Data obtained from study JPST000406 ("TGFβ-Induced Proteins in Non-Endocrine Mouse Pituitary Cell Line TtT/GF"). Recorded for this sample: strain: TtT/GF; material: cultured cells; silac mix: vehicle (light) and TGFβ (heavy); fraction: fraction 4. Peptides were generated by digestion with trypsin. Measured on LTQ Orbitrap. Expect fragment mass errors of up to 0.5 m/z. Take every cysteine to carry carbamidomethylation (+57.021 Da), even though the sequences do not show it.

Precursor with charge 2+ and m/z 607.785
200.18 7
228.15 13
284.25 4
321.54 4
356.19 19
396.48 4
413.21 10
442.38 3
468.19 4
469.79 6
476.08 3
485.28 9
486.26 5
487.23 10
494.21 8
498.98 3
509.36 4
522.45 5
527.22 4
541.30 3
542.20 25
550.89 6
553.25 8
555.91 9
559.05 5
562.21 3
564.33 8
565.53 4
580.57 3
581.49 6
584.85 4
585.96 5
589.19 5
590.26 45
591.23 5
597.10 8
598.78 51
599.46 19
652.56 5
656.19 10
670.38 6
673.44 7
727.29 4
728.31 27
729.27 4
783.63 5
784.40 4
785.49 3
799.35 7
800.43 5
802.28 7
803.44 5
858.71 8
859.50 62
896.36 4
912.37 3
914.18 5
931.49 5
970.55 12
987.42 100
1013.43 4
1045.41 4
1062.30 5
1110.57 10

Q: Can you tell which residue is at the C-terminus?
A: That is lysine (K).

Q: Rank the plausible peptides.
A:
1. NLQMWEEMK(+6) - 99%

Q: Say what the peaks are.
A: a2+ 200.18, b2+ 228.15, y2+ 284.25, b3+ 356.19, y3+ 413.21, y7-H2O++ 485.28, b4+ 487.23, y7++ 494.21, y4+ 542.20, y8++ 550.89, precursor-H2O++ 598.78, b5-NH3+ 656.19, b5+ 673.44, y5+ 728.31, y5+ isotope 729.27, b6+ 802.28, y6+ 859.50, b7+ 931.49, y7+ 987.42, b8-NH3+ 1045.41